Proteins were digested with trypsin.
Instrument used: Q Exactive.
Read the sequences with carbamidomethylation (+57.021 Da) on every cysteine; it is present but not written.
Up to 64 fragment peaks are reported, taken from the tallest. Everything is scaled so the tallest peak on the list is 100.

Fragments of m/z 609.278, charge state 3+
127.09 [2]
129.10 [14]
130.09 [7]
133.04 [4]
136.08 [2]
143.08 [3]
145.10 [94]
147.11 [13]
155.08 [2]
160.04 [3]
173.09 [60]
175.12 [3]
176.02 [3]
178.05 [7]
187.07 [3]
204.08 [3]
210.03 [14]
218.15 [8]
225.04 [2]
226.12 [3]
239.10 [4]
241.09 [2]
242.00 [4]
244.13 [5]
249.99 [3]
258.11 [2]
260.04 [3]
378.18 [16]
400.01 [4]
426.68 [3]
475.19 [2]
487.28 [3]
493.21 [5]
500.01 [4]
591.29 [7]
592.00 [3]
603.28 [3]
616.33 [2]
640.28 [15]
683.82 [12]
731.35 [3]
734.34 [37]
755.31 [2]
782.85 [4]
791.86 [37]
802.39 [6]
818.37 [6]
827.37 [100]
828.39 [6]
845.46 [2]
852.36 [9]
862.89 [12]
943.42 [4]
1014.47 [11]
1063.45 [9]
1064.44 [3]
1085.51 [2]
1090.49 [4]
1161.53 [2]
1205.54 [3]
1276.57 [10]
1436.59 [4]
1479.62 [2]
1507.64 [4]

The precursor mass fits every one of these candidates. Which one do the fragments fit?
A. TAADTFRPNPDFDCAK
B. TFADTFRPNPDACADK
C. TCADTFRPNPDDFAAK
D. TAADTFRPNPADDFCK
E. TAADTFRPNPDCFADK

The answer is TAADTFRPNPDFDCAK, option A.

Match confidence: 0.99
Ion assignments:
147.11  y1
218.15  y2
378.18  y3
493.21  y4
640.28  y5
755.31  y6
852.36  y7
426.68  y7++
1063.45  y9
683.82  y11++
734.34  y12++
791.86  y13++
827.37  y14++
862.89  y15++
173.09  b2
244.13  b3
129.10  y1-H2O
130.09  y1-NH3
782.85  y13-H2O++
818.37  y14-H2O++
155.08  b2-H2O
226.12  b3-H2O
145.10  a2
603.28  prec-H2O+++
143.08  int(AA)
187.07  int(AD)
258.11  int(AAD)
475.19  int(PDFD)
133.04  imm C(cam)